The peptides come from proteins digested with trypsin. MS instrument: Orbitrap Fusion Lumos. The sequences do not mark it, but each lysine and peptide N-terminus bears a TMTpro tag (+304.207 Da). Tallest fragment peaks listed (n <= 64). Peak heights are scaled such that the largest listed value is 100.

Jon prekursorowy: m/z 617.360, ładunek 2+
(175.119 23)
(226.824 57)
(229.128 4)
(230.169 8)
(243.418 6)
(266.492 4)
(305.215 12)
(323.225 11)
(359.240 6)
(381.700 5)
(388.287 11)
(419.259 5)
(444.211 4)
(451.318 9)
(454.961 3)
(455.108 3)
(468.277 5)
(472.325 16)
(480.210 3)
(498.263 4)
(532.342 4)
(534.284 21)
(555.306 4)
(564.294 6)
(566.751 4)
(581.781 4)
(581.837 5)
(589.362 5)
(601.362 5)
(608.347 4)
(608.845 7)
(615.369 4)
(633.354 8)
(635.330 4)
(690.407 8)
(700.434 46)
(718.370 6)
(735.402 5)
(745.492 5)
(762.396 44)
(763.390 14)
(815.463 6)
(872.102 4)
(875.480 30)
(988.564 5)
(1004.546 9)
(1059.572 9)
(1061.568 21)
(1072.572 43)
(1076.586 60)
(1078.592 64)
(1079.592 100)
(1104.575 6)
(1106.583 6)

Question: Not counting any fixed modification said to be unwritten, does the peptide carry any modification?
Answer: No.

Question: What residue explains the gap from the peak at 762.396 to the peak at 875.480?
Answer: Spacing 113.084 -> leucine or isoleucine (L/I), residue mass 113.084.

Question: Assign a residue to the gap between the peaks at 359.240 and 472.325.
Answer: The residue mass of leucine or isoleucine (L/I) is 113.084, which matches the gap of 113.085.

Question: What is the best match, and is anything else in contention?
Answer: NDVEIIAR (0.99)

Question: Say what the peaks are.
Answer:
175.119,y1
359.240,y3
472.325,y4
601.362,y5
700.434,y6
815.463,y7
419.259,b1
534.284,b2
633.354,b3
762.396,b4
875.480,b5
988.564,b6
229.128,y2-NH3
608.845,precursor-NH3++
305.215,whole tag

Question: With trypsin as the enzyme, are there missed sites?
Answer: It has none.